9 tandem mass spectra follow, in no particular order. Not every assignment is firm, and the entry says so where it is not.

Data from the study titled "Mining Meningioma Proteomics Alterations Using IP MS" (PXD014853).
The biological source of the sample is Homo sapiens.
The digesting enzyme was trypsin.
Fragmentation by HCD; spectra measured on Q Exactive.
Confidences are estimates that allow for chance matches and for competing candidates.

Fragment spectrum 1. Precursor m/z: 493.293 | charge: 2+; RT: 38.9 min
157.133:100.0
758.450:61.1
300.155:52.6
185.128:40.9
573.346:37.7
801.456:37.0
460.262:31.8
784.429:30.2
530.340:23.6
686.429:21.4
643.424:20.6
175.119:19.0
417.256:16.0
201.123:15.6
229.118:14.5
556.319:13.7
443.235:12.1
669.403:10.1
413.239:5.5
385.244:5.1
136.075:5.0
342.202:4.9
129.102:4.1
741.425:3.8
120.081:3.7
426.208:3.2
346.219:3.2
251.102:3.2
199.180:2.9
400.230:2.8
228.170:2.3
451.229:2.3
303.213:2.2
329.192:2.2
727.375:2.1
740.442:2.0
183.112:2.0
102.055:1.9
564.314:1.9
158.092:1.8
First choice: ALDLINK(carb)R (confidence 90%)
Formula: C42H76N14O13
Intensity explained: 73%
Backbone bonds with an ion: 6 of 7
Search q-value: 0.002
Fragment annotation:
157.133: a(2)
158.092: y(1)-NH3
175.119: y(1)
185.128: b(2)
201.123: int LD-CO
229.118: int LD
300.155: b(3)
329.192: y(2)-NH3
342.202: int LDL
346.219: y(2)
385.244: a(4)
413.239: b(4)
443.235: y(3)-NH3
460.262: y(3)
556.319: y(4)-NH3
573.346: y(4)
669.403: y(5)-NH3
686.429: y(5)
784.429: y(6)-NH3
801.456: y(6)

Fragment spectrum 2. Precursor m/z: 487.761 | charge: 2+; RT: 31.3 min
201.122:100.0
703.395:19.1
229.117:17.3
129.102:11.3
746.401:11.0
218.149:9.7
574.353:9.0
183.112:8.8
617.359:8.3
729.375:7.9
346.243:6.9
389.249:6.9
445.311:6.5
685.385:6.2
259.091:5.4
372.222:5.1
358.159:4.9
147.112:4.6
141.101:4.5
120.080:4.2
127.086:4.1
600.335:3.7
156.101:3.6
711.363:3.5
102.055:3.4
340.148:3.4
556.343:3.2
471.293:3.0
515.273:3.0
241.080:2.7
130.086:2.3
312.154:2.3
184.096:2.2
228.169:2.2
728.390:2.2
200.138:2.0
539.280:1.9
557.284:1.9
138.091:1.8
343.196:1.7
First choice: DLEEVK(carb)AK (confidence 80%); something else (confidence 20%)
Fragment annotation:
102.055: immonium E
129.102: y(1)-H2O
130.086: y(1)-NH3
147.112: y(1)
200.138: y(2)-H2O
201.122: a(2)
218.149: y(2)
229.117: b(2)
241.080: int EE-H2O
259.091: int EE
340.148: b(3)-H2O
358.159: b(3)
372.222: y(3)-NH3
389.249: y(3)
471.293: y(4)-NH3
600.335: y(5)-NH3
617.359: y(5)
728.390: y(6)-H2O
729.375: y(6)-NH3
746.401: y(6)

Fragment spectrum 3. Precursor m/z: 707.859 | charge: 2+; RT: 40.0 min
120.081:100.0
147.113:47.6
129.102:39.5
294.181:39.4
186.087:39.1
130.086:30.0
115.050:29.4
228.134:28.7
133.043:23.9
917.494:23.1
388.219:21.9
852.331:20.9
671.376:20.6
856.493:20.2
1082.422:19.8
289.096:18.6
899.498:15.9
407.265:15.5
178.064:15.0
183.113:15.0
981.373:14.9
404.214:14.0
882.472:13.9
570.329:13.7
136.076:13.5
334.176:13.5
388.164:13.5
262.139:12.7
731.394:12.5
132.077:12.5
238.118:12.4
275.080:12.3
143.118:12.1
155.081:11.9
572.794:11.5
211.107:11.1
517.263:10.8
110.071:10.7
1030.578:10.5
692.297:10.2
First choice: INC(cam)QGK(carb)TYLFK (confidence 90%)
Formula: C63H99N17O18S
Intensity explained: 60%
Backbone bonds with an ion: 8 of 10
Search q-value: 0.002
Fragment annotation:
120.081: immonium F
129.102: y(1)-H2O
130.086: y(1)-NH3
133.043: immonium C(cam)
136.076: immonium Y
147.113: y(1)
186.087: int QG
211.107: b(2)-NH3
228.134: b(2)
275.080: int NC(cam)
289.096: int C(cam)Q
294.181: y(2)
388.164: b(3)
407.265: y(3)
570.329: y(4)
671.376: y(5)
882.472: y(7)-NH3
899.498: y(7)

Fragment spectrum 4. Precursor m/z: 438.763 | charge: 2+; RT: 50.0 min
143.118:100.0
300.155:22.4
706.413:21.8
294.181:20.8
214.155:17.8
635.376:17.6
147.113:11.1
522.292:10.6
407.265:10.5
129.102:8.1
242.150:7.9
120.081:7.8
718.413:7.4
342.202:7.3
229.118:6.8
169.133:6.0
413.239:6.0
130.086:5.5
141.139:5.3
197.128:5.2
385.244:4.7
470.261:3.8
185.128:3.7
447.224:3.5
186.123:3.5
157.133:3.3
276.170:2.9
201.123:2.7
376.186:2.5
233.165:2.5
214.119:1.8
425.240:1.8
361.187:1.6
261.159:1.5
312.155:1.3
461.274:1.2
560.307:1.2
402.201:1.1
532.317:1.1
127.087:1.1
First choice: (cam)-IAIDLFK (confidence 85%); something else (confidence 15%)
Formula: C42H69N9O11
Intensity explained: 86%
Backbone bonds with an ion: 6 of 6
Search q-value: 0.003
Fragment annotation:
120.081: immonium F
129.102: y(1)-H2O
130.086: y(1)-NH3
143.118: a(1)
147.113: y(1)
157.133: int AI-CO
185.128: int AI
201.123: int ID-CO
214.155: a(2)
229.118: int ID
233.165: int LF-CO
242.150: b(2)
261.159: int LF
276.170: y(2)-H2O
294.181: y(2)
300.155: int AID
342.202: int IDL
376.186: int DLF
407.265: y(3)
413.239: int AIDL
470.261: b(4)
522.292: y(4)
635.376: y(5)
706.413: y(6)

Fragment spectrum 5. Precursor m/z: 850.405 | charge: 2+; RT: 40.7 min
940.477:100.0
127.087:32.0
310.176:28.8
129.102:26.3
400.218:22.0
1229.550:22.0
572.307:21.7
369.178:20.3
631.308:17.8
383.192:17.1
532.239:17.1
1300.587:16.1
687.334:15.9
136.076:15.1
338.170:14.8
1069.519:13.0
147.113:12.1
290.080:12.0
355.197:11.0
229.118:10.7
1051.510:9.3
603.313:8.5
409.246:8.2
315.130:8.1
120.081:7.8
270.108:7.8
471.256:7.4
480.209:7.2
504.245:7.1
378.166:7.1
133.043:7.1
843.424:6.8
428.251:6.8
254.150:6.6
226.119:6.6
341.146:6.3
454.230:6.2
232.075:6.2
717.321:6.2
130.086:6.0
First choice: LDK(carb)AC(cam)EPGVDYVYK (confidence 90%)
Formula: C75H114N18O25S
Intensity explained: 78%
Backbone bonds with an ion: 11 of 13
Fragment annotation:
129.102: y(1)-H2O
130.086: y(1)-NH3
133.043: immonium C(cam)
136.076: immonium Y
147.113: y(1)
229.118: b(2)
232.075: int AC(cam)
254.150: int PGV
290.080: int C(cam)E
310.176: y(2)
369.178: int PGVD
378.166: int VDY
383.192: b(3)-NH3
400.218: b(3)
409.246: y(3)
454.230: b(4)-NH3
471.256: b(4)
532.239: int PGVDY
572.307: y(4)
631.308: int PGVDYV
687.334: y(5)
843.424: y(7)
940.477: y(8)
1051.510: y(9)-H2O
1069.519: y(9)
1229.550: y(10)
1300.587: y(11)

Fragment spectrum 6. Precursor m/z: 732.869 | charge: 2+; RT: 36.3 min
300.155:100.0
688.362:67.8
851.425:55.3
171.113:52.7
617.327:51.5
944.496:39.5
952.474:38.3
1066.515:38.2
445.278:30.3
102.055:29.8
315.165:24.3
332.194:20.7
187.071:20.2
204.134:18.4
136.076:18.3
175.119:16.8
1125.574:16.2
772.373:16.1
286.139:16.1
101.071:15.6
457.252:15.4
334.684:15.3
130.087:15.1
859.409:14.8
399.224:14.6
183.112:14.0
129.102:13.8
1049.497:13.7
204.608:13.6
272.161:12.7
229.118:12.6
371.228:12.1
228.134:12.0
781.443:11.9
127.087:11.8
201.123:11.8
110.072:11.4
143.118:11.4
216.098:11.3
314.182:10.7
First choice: none found

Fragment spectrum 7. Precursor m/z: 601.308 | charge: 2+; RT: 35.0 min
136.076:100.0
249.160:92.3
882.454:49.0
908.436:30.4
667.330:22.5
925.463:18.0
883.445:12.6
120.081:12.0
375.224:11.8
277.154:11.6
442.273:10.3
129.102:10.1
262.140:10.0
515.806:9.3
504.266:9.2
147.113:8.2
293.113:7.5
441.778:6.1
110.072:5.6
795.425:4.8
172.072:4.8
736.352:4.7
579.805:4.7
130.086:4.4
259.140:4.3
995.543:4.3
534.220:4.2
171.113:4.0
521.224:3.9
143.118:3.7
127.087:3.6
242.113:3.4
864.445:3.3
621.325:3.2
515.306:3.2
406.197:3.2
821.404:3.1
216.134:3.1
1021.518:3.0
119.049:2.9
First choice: (carb)-YISKYELDK (confidence 80%); YISK(carb)YELDK (confidence 10%)
Fragment annotation, taking the likeliest candidate:
129.102: y(1)-H2O
130.086: y(1)-NH3
136.076: immonium Y
147.113: y(1)
216.134: int SK
259.140: b(4)-H2O^2+
262.140: y(2)
293.113: int YE
375.224: y(3)
406.197: int YEL
504.266: y(4)
521.224: int YELD
667.330: y(5)
795.425: y(6)
864.445: y(7)-H2O
882.454: y(7)
995.543: y(8)

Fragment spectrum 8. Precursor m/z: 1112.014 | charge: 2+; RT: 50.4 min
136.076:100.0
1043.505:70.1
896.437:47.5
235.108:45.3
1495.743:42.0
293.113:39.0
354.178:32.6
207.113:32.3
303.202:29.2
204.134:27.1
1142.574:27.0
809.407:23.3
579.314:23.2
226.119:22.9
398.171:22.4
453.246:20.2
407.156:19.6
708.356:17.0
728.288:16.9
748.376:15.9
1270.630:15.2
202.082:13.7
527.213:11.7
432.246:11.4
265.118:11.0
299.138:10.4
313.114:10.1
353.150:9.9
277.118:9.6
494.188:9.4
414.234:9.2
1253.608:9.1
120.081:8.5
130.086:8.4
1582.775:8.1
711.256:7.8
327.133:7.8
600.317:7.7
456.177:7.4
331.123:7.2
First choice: unknown

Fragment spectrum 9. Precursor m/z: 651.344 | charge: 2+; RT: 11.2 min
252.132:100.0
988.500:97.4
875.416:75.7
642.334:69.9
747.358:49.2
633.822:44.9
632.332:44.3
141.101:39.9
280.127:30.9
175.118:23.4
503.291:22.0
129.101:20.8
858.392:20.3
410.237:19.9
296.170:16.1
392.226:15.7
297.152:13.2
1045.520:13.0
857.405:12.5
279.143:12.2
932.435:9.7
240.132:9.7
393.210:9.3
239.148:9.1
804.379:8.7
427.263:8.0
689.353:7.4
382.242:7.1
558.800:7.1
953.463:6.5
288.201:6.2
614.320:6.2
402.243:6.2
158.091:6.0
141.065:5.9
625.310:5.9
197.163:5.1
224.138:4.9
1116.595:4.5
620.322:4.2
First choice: (cam)-QKLQDETNLR (confidence 85%); something else (confidence 15%)
Formula: C53H92N18O20
Intensity explained: 58%
Backbone bonds with an ion: 9 of 9
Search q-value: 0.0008
Fragment annotation:
158.091: a(1)
175.118: y(1)
288.201: y(2)
296.170: b(2)-H2O
297.152: b(2)-NH3
402.243: y(3)
410.237: b(3)-NH3
427.263: b(3)
503.291: y(4)
558.800: y(9)^2+
614.320: y(5)-H2O
632.332: y(5)
642.334: precursor-H2O^2+
747.358: y(6)
857.405: y(7)-H2O
858.392: y(7)-NH3
875.416: y(7)
988.500: y(8)
1116.595: y(9)